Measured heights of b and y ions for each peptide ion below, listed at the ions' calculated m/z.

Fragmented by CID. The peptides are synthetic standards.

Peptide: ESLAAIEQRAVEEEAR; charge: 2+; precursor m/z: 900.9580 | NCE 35
330.166(0.025) b3
375.199(0.163) y3
401.203(0.015) b4
472.240(0.041) b5
480.249(0.037) y8++
504.241(0.425) y4
535.285(0.126) b10++
544.278(0.592) y9++
584.820(0.041) b11++
585.324(0.052) b6
608.799(0.033) y10++
633.284(0.153) y5
649.341(0.019) b12++
665.341(0.044) y11++
700.860(0.074) y12++
713.862(0.063) b13++
714.367(0.073) b7
732.352(0.119) y6
736.379(0.096) y13++
778.384(0.030) b14++
792.921(0.111) y14++
803.389(0.386) y7
813.902(0.024) b15++
836.437(1.000) y15++
842.425(0.108) b8
959.490(0.045) y8
998.527(0.178) b9
1069.564(0.117) b10
1087.549(0.123) y9
1168.632(0.211) b11
1216.592(0.033) y10
1297.675(0.620) b12
1329.676(0.019) y11
1400.713(0.013) y12
1426.717(0.344) b13
1471.750(0.005) y13
1555.760(0.725) b14
1584.834(0.003) y14
1626.797(0.179) b15

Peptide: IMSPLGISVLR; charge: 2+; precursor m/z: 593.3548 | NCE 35
175.119(0.008) y1
245.132(0.220) b2
288.203(0.022) y2
294.197(0.004) y5++
332.164(0.230) b3
379.250(0.011) y7++
387.271(0.033) y3
427.777(0.188) y8++
429.217(0.014) b4
471.293(0.708) y9++
474.303(0.304) y4
536.813(0.050) y10++
542.301(0.059) b5
587.388(0.055) y5
599.322(0.008) b6
644.409(0.161) y6
712.406(0.193) b7
757.493(0.039) y7
799.438(0.020) b8
854.546(0.595) y8
898.507(0.021) b9
941.578(1.000) y9
1011.591(0.020) b10
1072.618(0.032) y10

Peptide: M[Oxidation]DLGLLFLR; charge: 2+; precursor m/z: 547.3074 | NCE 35
175.119(0.052) y1
263.070(0.283) b2
288.203(0.182) y2
331.223(0.001) y5++
359.734(0.002) y6++
376.154(0.532) b3
416.276(0.040) y7++
433.175(0.114) b4
435.271(0.471) y3
473.790(0.007) y8++
659.343(0.262) b6
661.440(0.172) y5
718.461(1.000) y6
806.412(0.140) b7
831.545(0.273) y7
919.496(0.077) b8
946.572(0.048) y8

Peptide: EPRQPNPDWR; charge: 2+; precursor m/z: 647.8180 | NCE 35
227.103(0.001) b2
344.164(0.014) y5++
361.198(0.413) y2
383.204(0.006) b3
476.225(0.003) y3
511.262(0.007) b4
534.770(0.040) y8++
560.762(0.004) b9++
573.278(0.012) y4
583.297(1.000) y9++
687.321(0.003) y5
722.358(0.003) b6
784.374(0.013) y6
819.411(0.002) b7
912.432(0.013) y7
934.438(0.280) b8
1120.517(0.011) b9
1165.586(0.002) y9

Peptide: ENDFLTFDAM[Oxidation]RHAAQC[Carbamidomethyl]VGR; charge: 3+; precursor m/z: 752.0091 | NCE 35
232.140(0.009) y2
244.093(0.010) b2
246.123(0.006) y4++
310.153(0.007) y5++
331.209(0.007) y3
359.120(0.032) b3
381.190(0.013) y7++
491.239(0.037) y4
506.188(0.024) b4
527.770(0.044) y9++
601.287(0.113) y10++
619.272(0.105) b5
619.298(0.105) y5
636.806(0.462) y11++
678.798(0.012) b11++
690.335(0.195) y6
694.320(0.289) y12++
720.320(0.314) b6
747.328(0.013) b12++
761.372(0.077) y7
767.854(0.358) y13++
782.846(0.077) b13++
818.365(1.000) b14++
818.378(1.000) y14++
867.388(0.015) b7
874.920(0.603) y15++
882.394(0.017) b15++
898.431(0.033) y8
948.454(0.226) y16++
982.415(0.040) b8
1011.943(0.009) b17++
1054.532(0.010) y9
1062.989(0.221) y18++
1200.488(0.004) b10
1201.568(0.002) y10
1272.605(0.002) y11
1356.589(0.016) b11

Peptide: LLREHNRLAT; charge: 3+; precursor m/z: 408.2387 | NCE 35
120.066(0.042) y1
191.103(0.018) y2
192.142(0.005) b3++
227.175(0.028) b2
256.663(0.007) b4++
304.187(0.005) y3
325.193(0.377) b5++
356.198(0.081) y6++
382.214(0.201) b6++
383.277(0.024) b3
420.720(0.007) y7++
460.265(0.356) b7++
460.288(0.356) y4
498.770(0.670) y8++
512.319(0.074) b4
516.807(0.269) b8++
552.325(1.000) b9++
555.312(0.951) y9++
574.331(0.302) y5
649.378(0.018) b5
711.390(0.017) y6
763.421(0.002) b6
840.432(0.005) y7

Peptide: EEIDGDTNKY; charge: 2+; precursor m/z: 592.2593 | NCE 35
182.081(0.362) y1
259.092(0.193) b2
310.176(0.193) y2
349.161(0.004) y6++
372.177(0.084) b3
406.675(0.062) y7++
424.219(0.223) y3
463.217(0.466) y8++
487.203(0.099) b4
501.722(0.361) b9++
525.267(0.423) y4
527.738(0.020) y9++
640.294(0.157) y5
659.252(0.111) b6
697.315(0.555) y6
760.300(0.034) b7
812.342(1.000) y7
874.342(0.082) b8
925.426(0.388) y8
1002.437(0.243) b9
1054.469(0.004) y9

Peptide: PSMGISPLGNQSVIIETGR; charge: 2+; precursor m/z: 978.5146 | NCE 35
316.133(0.010) b3
333.188(0.075) y3
373.154(0.048) b4
462.231(0.174) y4
486.238(0.096) b5
501.783(0.002) y9++
558.804(0.008) y10++
573.270(0.118) b6
575.315(0.221) y5
670.323(0.022) b7
688.399(0.307) y6
692.383(0.083) y13++
735.899(0.136) y14++
783.407(0.085) b8
787.467(0.064) y7
792.441(0.008) y15++
820.952(0.016) y16++
840.428(0.031) b9
874.499(0.152) y8
886.472(0.140) y17++
929.988(0.029) y18++
954.471(0.053) b10
1002.558(0.106) y9
1082.530(0.044) b11
1116.601(0.109) y10
1169.562(0.045) b12
1173.622(0.336) y11
1268.630(0.084) b13
1286.706(0.062) y12
1381.714(0.121) b14
1383.759(1.000) y13
1470.791(0.701) y14
1494.798(0.111) b15
1583.875(0.040) y15
1623.841(0.046) b16
1640.897(0.044) y16
1724.889(0.014) b17
1771.937(0.004) y17
1781.910(0.004) b18
1858.969(0.001) y18

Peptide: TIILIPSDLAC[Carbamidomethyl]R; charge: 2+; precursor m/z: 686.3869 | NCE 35
215.139(0.024) b2
328.223(0.064) b3
335.150(0.015) y2
361.169(0.011) y6++
406.187(0.044) y3
409.695(0.068) y7++
441.307(0.271) b4
466.237(0.046) y8++
519.271(0.031) y4
554.391(0.415) b5
579.321(0.200) y10++
634.298(0.087) y5
635.863(0.044) y11++
651.444(0.086) b6
721.330(0.022) y6
738.476(0.075) b7
818.383(1.000) y7
853.503(0.015) b8
931.467(0.113) y8
966.587(0.032) b9
1037.624(0.011) b10
1044.551(0.065) y9
1157.635(0.036) y10
1197.655(0.024) b11
1270.719(0.005) y11

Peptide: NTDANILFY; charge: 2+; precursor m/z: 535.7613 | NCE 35
182.081(0.557) y1
216.098(0.014) b2
329.150(0.455) y2
331.125(0.012) b3
402.162(0.035) b4
442.234(0.311) y3
516.205(0.138) b5
555.318(0.109) y4
629.289(0.358) b6
669.361(0.050) y5
740.398(0.010) y6
742.373(0.284) b7
855.425(0.030) y7
889.441(1.000) b8
956.472(0.024) y8

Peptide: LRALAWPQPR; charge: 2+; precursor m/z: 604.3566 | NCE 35
175.119(0.021) y1
263.179(0.013) b5++
270.192(0.161) b2
272.172(0.124) y2
341.230(0.058) b3
342.185(0.037) y5++
356.219(0.023) b6++
400.230(0.022) y3
404.745(0.038) b7++
434.245(0.003) y7++
454.314(0.057) b4
468.774(0.015) b8++
497.283(0.733) y4
517.301(0.010) b9++
525.351(0.176) b5
547.815(0.160) y9++
683.362(0.625) y5
711.430(0.650) b6
754.399(0.475) y6
808.483(0.044) b7
867.484(0.283) y7
936.541(0.727) b8
938.521(1.000) y8
1033.594(0.079) b9

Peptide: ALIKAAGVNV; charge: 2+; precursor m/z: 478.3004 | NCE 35
185.128(0.229) b2
232.129(0.441) y2
249.176(0.010) b5++
298.213(0.105) b3
313.205(0.006) b7++
331.198(0.031) y3
362.739(0.075) b8++
386.240(0.163) y8++
388.219(0.385) y4
419.761(1.000) b9++
426.307(0.043) b4
459.256(0.043) y5
497.345(0.045) b5
530.293(0.068) y6
568.382(0.604) b6
625.403(0.070) b7
658.388(0.259) y7
724.472(0.877) b8
771.472(0.515) y8
838.515(0.282) b9
884.556(0.002) y9